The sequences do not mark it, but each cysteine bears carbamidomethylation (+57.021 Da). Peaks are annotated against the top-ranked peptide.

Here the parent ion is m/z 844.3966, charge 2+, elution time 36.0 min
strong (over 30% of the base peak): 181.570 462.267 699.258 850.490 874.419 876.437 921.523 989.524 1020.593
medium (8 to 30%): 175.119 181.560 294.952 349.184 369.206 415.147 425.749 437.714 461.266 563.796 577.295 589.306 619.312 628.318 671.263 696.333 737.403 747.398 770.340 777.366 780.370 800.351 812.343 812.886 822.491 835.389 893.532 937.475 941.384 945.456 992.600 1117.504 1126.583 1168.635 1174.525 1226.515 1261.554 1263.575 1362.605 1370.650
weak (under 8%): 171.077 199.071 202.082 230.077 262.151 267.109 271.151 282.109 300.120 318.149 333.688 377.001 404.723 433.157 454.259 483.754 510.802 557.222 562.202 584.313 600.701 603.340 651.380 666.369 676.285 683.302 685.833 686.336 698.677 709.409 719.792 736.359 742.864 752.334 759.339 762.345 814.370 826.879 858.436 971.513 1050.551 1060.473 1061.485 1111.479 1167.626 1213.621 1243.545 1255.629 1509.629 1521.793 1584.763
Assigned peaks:
175.119	y1
262.151	y2
349.184	y3
462.267	y4
577.295	y5
747.398	y6
876.437	y7
989.524	y8
1126.583	y9
563.796	y9^2
1255.629	y10
628.318	y10^2
1370.650	y11
685.833	y11^2
736.359	y12^2
433.157	b4
562.202	b5
699.258	b6
812.343	b7
941.384	b8
1111.479	b9
1226.515	b10
858.436	y7-H2O
971.513	y8-H2O
619.312	y10-H2O^2
199.071	b2-H2O
300.120	b3-H2O
415.147	b4-H2O
671.263	a6
835.389	parent-H2O^2
686.336	y11^2 13C
Proposed peptides:
1. [Acetyl]-SSTDEHIEK[Acetyl]DISSR - confident
Modifications: acetylation on the N-terminus and acetylation on K9 | Precursor mass error: +5.3 ppm | Share of listed intensity explained: 39% | Backbone bonds with an ion: 12 of 13 | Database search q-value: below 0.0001 | From protein: ATP-dependent permease PDR12 (PDR12, Q02785) | Species: Saccharomyces cerevisiae | Precursor neutral mass: 1686.779 Da

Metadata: Sample: Saccharomyces cerevisiae. Protease used: trypsin. The instrument in this experiment was Orbitrap Eclipse; ions were fragmented by HCD.